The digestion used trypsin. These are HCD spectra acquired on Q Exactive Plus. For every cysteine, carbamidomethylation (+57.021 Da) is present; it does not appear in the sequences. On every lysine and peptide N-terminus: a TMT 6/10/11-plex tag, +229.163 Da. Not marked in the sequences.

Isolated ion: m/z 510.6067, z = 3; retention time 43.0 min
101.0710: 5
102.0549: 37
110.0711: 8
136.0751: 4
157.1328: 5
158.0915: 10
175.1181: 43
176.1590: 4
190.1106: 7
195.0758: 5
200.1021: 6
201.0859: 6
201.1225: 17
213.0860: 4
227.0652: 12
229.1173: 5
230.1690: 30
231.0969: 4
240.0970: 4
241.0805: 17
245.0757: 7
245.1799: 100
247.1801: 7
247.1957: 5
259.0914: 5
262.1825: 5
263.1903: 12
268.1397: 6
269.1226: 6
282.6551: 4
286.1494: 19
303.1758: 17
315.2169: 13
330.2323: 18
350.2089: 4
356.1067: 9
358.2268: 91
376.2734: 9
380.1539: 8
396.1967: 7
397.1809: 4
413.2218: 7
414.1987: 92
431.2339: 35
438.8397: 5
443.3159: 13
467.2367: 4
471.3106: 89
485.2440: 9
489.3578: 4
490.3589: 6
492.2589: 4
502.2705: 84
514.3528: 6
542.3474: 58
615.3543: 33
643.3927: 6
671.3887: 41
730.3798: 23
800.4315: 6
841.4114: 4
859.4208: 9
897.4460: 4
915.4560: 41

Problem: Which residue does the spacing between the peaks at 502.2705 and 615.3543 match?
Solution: Delta = 113.0838; match: leucine or isoleucine (L/I) (residue mass 113.0841).

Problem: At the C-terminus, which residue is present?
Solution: R, that is, arginine.

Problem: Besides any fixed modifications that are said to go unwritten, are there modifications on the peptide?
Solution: Negative.

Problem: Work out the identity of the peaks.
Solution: 175.1181 is y1 | 303.1758 is y2 | 431.2339 is y3 | 502.2705 is y4 | 615.3543 is y5 | 730.3798 is y6 | 859.4208 is y7 | 358.2268 is b1 | 471.3106 is b2 | 542.3474 is b3 | 671.3887 is b4 | 800.4315 is b5 | 915.4560 is b6 | 158.0915 is y1-NH3 | 286.1494 is y2-NH3 | 413.2218 is y3-H2O | 485.2440 is y4-NH3 | 841.4114 is y7-H2O | 897.4460 is b6-H2O | 330.2323 is a1 | 443.3159 is a2 | 514.3528 is a3 | 643.3927 is a4 | 200.1021 is int. AQ | 201.0859 is int. AE | 201.1225 is int. DL-CO | 227.0652 is int. ED-H2O | 229.1173 is int. DL | 231.0969 is int. EE-CO | 241.0805 is int. EE-H2O | 245.0757 is int. ED | 259.0914 is int. EE | 101.0710 is imm. Q | 102.0549 is imm. E | 230.1690 is intact tag

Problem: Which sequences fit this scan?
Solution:
1. QLAEEDLAQQR	firm

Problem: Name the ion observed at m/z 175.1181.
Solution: m/z 175.1181 is due to y1, that is, the last residue (R), charge 1+.